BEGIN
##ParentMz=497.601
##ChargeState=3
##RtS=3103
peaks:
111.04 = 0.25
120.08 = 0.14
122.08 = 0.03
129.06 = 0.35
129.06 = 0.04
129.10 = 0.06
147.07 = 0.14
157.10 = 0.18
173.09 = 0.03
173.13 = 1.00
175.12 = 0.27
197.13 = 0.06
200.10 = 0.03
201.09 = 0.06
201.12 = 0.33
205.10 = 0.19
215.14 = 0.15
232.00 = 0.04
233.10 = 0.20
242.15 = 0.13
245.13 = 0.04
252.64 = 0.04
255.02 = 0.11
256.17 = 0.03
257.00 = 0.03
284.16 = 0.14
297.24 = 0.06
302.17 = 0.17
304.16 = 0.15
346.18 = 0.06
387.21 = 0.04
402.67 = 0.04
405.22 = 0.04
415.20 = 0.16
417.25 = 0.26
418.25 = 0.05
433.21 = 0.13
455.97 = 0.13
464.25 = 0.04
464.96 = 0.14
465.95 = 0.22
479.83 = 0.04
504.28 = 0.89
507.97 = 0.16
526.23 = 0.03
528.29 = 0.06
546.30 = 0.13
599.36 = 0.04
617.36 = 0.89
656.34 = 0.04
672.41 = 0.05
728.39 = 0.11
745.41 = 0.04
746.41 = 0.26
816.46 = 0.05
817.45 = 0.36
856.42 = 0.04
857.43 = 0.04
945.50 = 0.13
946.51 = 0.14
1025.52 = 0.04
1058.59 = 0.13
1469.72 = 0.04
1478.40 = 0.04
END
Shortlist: {"TVTMLQAQ(deam)LSLER": "almost certain, 99%"}
Modifications: deamidation on Q8
Theoretical neutral mass: 1489.7810 Da
Explained intensity: 70%
Cleavages seen: 11 of 12
Protein match: Cerebellar degeneration-related protein 2 (CDR2, Q01850)
Residues: 201-213
Protein's organism: Homo sapiens
Order not fixed by the main ion series: T1-V2
What each peak is:
mz,ion
173.09,int AQ(deam)-28
173.13,a2
175.12,y1
200.10,int QA
201.09,int AQ(deam)
201.12,b2
205.10,int TM-28
233.10,int TM
242.15,int LQ
245.13,int ML
252.64,y4^2
284.16,b3-18
302.17,b3
304.16,y2
346.18,int TML
405.22,a4
415.20,b4-18
417.25,y3
433.21,b4
464.25,y8-18^2
504.28,y4
528.29,b5-18
546.30,b5
617.36,y5
656.34,b6-18
728.39,y6-18
746.41,y6
817.45,y7
856.42,b8-18
857.43,b8-18 M+1
945.50,y8
946.51,y8 M+1
1058.59,y9

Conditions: The sample is from Homo sapiens. Protein digestion was performed with trypsin. The fragments were produced by HCD.